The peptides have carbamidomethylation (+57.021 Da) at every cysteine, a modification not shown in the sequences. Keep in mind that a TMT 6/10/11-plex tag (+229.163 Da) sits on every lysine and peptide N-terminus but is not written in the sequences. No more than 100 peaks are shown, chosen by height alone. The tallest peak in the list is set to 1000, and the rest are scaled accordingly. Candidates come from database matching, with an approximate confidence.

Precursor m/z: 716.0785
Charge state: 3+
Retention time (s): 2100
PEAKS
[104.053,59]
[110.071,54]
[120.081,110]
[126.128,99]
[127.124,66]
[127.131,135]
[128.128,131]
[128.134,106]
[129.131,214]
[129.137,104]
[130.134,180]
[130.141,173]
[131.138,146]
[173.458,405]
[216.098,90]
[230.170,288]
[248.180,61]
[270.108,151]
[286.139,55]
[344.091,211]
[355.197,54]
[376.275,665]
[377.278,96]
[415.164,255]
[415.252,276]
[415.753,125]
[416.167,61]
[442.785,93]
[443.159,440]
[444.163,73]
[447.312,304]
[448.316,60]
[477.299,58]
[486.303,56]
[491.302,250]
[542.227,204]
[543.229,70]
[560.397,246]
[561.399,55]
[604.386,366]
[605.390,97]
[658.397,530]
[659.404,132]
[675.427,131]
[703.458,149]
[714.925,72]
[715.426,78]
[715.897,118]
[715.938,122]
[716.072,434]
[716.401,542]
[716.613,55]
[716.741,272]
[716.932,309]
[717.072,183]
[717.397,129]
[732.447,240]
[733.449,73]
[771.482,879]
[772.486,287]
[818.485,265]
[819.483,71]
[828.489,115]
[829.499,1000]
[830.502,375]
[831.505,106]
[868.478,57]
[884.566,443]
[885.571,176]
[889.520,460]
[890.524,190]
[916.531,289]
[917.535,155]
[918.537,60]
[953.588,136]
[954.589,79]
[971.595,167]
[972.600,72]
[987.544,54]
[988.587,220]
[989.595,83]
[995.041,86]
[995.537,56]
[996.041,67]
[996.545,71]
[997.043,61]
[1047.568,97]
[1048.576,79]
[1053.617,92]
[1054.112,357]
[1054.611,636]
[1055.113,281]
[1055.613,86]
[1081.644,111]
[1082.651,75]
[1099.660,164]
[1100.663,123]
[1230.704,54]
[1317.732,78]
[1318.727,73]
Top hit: LSLDLLSQMSPGDLAK [confident]
Modified residues: only the fixed ones
Calculated monoisotopic mass: 2145.2121 Da
Precursor mass error: +0.7 ppm
Backbone bonds with an ion: 12 of 15
Residues whose order the peaks leave open: L1-D4
Peak identities: 104.053 [imm(M)], 126.128 [reporter], 127.124 [reporter], 127.131 [reporter], 128.128 [reporter], 128.134 [reporter], 129.131 [reporter], 129.137 [reporter], 130.134 [reporter], 130.141 [reporter], 131.138 [reporter], 216.098 [int. SQ], 230.170 [tag ion], 270.108 [int. PGD], 286.139 [int. GDL], 376.275 [y1], 377.278 [y1 M+1], 415.252 [y6^2], 415.753 [y6^2 M+1], 447.312 [y2], 448.316 [y2 M+1], 560.397 [y3], 561.399 [y3 M+1], 658.397 [b4], 659.404 [b4 M+1], 675.427 [y4], 732.447 [y5], 733.449 [y5 M+1], 771.482 [b5], 772.486 [b5 M+1], 829.499 [y6], 830.502 [y6 M+1], 831.505 [y6 M+2], 884.566 [b6], 885.571 [b6 M+1], 916.531 [y7], 917.535 [y7 M+1], 918.537 [y7 M+2], 953.588 [b7-18], 954.589 [b7-18 M+1], 971.595 [b7], 972.600 [b7 M+1], 1047.568 [y8], 1048.576 [y8 M+1], 1081.644 [b8-18], 1082.651 [b8-18 M+1], 1099.660 [b8], 1100.663 [b8 M+1], 1230.704 [b9], 1317.732 [b10], 1318.727 [b10 M+1]

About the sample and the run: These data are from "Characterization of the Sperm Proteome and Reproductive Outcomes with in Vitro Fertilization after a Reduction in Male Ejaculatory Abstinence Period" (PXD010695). The sample was prepared from Homo sapiens. Sample details: material: sperm from semen; clinical group: normal. Proteins were proteolysed with trypsin. Precursors were fragmented using HCD; instrument: Orbitrap Fusion.